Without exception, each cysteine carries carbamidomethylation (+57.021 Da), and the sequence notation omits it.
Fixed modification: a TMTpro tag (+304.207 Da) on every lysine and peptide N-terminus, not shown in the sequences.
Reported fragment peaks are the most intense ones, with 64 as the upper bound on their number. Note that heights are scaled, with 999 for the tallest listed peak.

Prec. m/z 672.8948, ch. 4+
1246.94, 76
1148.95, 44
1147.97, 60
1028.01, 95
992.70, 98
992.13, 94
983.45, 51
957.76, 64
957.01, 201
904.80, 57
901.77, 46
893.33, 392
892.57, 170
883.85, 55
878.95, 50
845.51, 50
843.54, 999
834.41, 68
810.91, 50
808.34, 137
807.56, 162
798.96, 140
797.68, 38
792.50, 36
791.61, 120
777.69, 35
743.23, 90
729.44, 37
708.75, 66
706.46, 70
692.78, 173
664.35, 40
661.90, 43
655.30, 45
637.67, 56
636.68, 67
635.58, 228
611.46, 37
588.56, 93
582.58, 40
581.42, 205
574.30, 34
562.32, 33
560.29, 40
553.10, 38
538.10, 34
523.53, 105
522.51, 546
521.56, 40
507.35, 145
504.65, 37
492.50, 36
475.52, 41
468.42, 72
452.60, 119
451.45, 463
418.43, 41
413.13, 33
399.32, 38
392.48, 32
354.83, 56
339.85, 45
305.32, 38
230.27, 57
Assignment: YIPLIQDVHTEAVQAALAK
Confidence in the match: firm
Modified residues: only the fixed ones | Formula: C111[13C]14H204N26[15N]4O34 | Calculated monoisotopic mass: 2687.5507 Da | Error: -0.2 ppm | Share of listed intensity explained: 52% | Bonds covered: 14 of 18 | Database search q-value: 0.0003 | From protein: Disco-interacting protein 2 homolog A (Dip2a, Q8BWT5) | Position in protein: 49-67 | Taxon: Mus musculus | Observed mass: 2687.550 Da
Fragment annotation: y1 = 451.45, y1 iso1 = 452.60, b1 = 468.42, y2 = 522.51, y2 iso1 = 523.53, b2 = 581.42, b2 iso1 = 582.58, y3 = 635.58, y3 iso1 = 636.68, b9 2+ = 692.78, b10 2+ = 743.23, y5 = 777.69, b4 = 791.61, b4 iso1 = 792.50, b11 2+ = 807.56, b13 2+ = 892.57, y14 2+ = 893.33, b5 = 904.80, b14 2+ = 957.01, b15 2+ = 992.13, b16 2+ = 1028.01, b8 = 1246.94

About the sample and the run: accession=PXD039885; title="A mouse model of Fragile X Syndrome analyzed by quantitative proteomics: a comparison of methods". The sample derives from Mus musculus. Cryopulverized cerebellum lysed by sonication, DTT/CAA, SP3 cleanup and on-bead Trypsin/LysC digestion; TMTpro labeling and high pH reverse phase fractionation; EASY-nLC 1200, 50 cm EASY-Spray column, Orbitrap Eclipse with MS2, SPS-MS3 or RTS-MS3 acquisition. Proteolysis was carried out with trypsin. For these measurements the instrument was Orbitrap Eclipse and fragmentation was done by HCD. Fragment tolerance: 0.5 m/z.